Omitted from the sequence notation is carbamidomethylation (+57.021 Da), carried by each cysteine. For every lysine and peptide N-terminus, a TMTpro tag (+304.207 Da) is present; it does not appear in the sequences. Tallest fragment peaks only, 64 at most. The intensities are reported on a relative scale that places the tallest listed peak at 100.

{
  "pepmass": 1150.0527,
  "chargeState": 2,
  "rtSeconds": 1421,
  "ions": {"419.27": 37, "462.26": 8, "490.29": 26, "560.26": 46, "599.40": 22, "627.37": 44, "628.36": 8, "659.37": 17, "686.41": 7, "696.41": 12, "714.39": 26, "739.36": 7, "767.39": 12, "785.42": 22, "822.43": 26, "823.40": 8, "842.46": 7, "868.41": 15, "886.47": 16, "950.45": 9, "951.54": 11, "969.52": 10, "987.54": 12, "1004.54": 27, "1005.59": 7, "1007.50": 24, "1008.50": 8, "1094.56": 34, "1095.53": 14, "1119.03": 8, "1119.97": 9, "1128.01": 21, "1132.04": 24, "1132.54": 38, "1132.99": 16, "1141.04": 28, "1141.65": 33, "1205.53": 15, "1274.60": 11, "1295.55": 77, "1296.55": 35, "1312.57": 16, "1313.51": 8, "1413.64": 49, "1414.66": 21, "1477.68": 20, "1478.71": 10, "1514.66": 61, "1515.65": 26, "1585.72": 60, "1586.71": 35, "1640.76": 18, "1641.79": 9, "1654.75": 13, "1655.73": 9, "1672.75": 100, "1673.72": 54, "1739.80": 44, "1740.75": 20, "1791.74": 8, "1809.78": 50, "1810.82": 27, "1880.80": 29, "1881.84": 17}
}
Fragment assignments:
560.26 → y6
659.37 → y7
822.43 → y8
950.45 → y9
1007.50 → y10
1094.56 → y11
1312.57 → y12
1413.64 → y13
1514.66 → y14
1585.72 → y15
1672.75 → y16
1809.78 → y17
1880.80 → y18
419.27 → b1
490.29 → b2
627.37 → b3
714.39 → b4
785.42 → b5
886.47 → b6
987.54 → b7
1205.53 → b8
1477.68 → b11
739.36 → b11++
1640.76 → b12
1739.80 → b13
1295.55 → y12-NH3
1654.75 → y16-H2O
1791.74 → y17-H2O
696.41 → b4-H2O
767.39 → b5-H2O
868.41 → b6-H2O
969.52 → b7-H2O
1274.60 → b9-H2O
462.26 → a2
599.40 → a3
686.41 → a4
1141.04 → prec-H2O++
628.36 → b3 iso1
823.40 → y8 iso1
1008.50 → y10 iso1
1095.53 → y11 iso1
1296.55 → y12-NH3 iso1
1313.51 → y12 iso1
1414.66 → y13 iso1
1478.71 → b11 iso1
1515.65 → y14 iso1
1586.71 → y15 iso1
1641.79 → b12 iso1
1673.72 → y16 iso1
1740.75 → b13 iso1
1810.82 → y17 iso1
1881.84 → y18 iso1
Peptide: NAHSATTW[Dioxidation]SGQYVGGAEAR
Certainty: 90%
Modifications: dioxidation on W8; Precursor mass error: -1.8 ppm; Matched intensity: 86%; Bond coverage: 13 of 18; Protein's organism: Streptomyces avidinii; Measured neutral mass: 2298.091 Da

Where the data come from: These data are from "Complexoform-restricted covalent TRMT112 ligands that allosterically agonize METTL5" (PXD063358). Species: Homo sapiens. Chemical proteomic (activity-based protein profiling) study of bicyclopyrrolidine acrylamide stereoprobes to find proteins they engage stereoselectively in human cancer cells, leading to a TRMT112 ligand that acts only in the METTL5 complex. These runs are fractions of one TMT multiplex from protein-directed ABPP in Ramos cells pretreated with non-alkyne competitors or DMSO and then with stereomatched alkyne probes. The sample: strain: Ramos; material: cells; extract: streptavidin enrichment of probe-labelled proteins (protein-directed ABPP); method: TMT multiplex, MS3, Orbitrap; multiplexed conditions: DMSO or competitors FWG-1A, FWG-1B, FWG-2A, FWG-2B (50 µM, 3 h) followed by alkyne probes FWG-3A, FWG-3B, FWG-4A, FWG-4B (10 µM, 1 h); fraction: 07. Protease: trypsin. Fragmentation used: CID. The fragment scans are low resolution (about ±0.5 m/z).